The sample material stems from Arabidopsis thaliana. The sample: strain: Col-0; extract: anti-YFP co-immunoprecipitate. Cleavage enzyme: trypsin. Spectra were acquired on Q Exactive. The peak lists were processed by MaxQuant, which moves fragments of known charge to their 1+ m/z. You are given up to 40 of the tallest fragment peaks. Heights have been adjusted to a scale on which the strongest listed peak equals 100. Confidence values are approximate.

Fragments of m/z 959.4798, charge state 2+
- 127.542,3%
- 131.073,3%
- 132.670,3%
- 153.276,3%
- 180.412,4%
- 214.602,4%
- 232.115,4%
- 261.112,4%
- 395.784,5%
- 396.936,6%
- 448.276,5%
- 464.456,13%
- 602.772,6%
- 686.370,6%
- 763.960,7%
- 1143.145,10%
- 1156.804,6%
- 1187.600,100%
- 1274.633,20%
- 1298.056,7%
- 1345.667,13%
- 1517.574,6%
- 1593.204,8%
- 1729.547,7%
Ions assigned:
y4	448.276
y12	1187.600
y13 +S	1274.633
y14 +A	1345.667
Likeliest peptide: AELSTAASPASNGNQATTVK
Reliability: 60%
Competing matches: anything else 40%
Observed mass: 1916.945 Da